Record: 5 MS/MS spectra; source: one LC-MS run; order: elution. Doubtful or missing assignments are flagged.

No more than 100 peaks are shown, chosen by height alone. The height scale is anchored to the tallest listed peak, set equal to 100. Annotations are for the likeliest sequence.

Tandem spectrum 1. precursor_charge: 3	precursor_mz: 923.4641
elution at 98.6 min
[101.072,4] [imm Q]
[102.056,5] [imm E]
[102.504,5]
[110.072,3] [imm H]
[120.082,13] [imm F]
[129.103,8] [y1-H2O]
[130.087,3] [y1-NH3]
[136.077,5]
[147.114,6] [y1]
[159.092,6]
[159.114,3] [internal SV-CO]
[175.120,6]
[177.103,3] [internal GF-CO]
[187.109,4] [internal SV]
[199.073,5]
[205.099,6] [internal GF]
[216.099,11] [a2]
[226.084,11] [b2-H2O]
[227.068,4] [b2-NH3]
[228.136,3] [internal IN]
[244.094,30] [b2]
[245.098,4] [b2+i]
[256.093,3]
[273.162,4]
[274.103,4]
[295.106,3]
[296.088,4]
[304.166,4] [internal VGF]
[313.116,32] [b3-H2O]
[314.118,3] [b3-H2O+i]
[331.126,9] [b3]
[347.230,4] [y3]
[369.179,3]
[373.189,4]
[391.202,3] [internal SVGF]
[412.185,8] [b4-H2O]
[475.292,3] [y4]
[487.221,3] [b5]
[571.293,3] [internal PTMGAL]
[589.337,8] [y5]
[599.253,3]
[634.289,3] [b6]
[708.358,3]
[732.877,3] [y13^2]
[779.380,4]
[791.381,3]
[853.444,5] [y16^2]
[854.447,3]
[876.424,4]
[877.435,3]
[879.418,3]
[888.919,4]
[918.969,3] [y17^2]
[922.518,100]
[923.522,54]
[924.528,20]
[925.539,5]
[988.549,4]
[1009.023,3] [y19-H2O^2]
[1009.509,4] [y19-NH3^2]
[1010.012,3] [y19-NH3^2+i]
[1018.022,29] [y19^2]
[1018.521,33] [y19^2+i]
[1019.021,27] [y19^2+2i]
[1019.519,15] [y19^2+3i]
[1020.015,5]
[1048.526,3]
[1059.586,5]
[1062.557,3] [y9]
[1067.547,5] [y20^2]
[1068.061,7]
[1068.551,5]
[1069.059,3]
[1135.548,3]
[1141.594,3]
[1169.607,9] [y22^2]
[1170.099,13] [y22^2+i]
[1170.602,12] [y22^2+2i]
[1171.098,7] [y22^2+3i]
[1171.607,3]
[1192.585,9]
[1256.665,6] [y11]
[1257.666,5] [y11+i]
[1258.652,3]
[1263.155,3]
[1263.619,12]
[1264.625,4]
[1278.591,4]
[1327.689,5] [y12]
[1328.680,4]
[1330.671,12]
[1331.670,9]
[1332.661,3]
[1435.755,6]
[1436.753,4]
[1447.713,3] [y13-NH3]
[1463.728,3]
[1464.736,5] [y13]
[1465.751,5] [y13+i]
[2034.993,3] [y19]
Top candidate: NESVGFVPTMGALHAGHC(cam)SLINQSIK selected as M+1 - 99%

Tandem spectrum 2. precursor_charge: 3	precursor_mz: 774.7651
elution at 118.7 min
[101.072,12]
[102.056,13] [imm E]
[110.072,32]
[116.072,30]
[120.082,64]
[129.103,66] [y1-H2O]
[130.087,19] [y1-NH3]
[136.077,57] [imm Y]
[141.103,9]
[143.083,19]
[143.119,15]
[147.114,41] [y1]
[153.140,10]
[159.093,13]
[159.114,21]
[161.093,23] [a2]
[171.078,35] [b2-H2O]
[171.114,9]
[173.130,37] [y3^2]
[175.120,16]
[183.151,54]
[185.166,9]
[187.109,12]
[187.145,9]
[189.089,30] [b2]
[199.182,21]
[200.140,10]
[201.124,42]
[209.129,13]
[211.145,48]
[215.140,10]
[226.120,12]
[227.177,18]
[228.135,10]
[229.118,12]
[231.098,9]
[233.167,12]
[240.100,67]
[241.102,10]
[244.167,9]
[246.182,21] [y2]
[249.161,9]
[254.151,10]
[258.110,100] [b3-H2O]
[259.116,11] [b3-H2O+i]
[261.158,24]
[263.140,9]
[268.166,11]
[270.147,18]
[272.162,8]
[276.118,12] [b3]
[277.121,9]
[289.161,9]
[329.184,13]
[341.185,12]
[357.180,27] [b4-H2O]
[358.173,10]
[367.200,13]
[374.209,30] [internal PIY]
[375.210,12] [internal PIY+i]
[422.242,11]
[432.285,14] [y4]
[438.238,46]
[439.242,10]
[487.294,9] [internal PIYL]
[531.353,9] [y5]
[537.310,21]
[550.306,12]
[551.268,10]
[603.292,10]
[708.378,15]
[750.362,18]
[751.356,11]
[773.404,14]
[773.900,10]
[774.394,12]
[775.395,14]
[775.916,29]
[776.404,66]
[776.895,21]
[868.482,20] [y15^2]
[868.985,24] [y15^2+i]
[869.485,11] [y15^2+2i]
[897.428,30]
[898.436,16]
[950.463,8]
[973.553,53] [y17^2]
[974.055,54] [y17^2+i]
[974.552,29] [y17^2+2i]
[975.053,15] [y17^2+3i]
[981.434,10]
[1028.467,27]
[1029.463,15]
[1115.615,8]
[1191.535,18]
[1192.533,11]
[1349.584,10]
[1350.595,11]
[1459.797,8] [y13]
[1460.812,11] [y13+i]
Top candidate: STSVPIYLTDKENEIVVSVVK selected as M+2 - 99%

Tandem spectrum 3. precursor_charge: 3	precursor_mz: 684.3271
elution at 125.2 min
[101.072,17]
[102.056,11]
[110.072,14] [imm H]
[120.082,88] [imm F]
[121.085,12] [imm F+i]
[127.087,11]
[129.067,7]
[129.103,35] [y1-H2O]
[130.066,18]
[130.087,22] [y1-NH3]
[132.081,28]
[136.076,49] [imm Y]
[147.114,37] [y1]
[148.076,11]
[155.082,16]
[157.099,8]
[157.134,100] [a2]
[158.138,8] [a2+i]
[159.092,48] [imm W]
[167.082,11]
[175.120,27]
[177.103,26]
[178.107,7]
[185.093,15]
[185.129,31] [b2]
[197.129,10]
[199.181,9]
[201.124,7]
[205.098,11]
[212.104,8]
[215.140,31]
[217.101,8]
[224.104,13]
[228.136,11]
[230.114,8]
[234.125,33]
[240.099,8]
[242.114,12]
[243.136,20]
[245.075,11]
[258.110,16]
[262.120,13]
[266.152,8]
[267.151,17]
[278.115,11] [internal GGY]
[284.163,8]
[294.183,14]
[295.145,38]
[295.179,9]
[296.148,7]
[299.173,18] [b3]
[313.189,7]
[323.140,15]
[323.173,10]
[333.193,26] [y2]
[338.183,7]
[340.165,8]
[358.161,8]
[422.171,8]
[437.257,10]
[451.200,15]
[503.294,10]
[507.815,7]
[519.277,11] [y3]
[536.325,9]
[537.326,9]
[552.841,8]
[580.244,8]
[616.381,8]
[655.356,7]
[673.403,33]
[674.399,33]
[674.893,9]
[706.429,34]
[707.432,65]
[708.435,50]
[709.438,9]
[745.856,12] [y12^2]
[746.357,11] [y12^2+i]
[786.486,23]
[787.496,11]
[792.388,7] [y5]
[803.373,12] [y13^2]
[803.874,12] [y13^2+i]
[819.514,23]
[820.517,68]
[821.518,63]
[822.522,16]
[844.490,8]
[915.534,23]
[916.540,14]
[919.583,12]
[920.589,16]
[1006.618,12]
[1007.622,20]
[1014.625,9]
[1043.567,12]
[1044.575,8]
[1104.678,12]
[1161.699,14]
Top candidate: AINFN(deam)GGGYLNHC(cam)LWWK - 80%; else something else - 20%

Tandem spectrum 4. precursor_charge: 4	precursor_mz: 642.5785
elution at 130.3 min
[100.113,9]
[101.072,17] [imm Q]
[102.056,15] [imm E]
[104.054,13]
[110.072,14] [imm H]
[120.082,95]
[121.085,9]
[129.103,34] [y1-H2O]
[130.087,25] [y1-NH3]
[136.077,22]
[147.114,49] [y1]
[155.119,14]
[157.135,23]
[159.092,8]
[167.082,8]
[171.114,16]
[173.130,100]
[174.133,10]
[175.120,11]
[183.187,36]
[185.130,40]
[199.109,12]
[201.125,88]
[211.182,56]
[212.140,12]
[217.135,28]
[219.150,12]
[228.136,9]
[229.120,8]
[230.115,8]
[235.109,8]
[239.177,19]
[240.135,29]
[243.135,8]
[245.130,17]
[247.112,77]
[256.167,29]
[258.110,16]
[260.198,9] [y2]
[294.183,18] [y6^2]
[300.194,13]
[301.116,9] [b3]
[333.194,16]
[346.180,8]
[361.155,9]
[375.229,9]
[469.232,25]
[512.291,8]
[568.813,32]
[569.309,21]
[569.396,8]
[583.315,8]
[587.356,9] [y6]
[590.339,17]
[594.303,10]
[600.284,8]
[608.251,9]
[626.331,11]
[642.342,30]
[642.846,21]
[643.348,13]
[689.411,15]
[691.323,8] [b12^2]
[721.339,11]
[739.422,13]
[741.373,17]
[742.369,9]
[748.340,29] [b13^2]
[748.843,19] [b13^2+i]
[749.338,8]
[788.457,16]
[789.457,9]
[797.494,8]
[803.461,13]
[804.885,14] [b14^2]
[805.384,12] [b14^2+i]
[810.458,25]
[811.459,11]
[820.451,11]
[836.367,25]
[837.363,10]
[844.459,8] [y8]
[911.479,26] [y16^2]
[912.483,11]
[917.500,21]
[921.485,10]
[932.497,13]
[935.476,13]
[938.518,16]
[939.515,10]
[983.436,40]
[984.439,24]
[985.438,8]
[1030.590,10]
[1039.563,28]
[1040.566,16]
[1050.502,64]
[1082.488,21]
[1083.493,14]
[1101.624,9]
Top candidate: DANLKDSIEEHENLIEQAANALK selected as M+2 - 90%

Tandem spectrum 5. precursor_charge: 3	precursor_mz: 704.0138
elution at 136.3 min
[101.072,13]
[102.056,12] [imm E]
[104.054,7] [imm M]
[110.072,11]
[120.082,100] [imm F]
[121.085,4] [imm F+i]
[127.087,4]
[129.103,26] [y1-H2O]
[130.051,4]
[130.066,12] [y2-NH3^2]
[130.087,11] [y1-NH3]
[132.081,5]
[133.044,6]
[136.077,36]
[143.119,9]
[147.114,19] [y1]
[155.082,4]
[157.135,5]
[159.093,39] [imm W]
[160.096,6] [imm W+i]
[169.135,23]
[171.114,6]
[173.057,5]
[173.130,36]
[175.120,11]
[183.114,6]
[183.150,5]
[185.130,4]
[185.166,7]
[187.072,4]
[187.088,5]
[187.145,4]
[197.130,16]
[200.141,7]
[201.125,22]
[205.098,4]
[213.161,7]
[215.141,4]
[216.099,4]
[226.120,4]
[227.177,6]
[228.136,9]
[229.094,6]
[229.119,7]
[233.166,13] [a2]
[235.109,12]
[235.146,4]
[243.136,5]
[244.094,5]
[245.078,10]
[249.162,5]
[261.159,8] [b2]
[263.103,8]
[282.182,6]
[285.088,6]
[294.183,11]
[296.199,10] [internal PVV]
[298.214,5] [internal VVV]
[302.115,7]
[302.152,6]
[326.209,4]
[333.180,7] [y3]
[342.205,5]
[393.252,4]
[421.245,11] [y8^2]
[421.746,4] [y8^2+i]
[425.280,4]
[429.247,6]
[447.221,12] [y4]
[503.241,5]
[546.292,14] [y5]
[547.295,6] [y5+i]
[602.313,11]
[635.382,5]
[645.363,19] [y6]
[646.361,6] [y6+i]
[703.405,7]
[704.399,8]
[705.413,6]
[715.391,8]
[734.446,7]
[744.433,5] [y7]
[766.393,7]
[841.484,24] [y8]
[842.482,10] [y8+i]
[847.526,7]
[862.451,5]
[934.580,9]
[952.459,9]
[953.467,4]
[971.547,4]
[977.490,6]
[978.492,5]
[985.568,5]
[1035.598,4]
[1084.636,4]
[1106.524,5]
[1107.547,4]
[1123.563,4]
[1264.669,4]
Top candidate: FINNMFAWDEPVVVNGEK selected as M+1 - 98%

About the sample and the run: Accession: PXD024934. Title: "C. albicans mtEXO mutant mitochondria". Biological source: Candida albicans. Recorded for this sample: material: isolated mitochondria; extract: FASP trypsin digest. The sample was digested using trypsin. Mass spectrometer LTQ Orbitrap Elite, fragmentation HCD.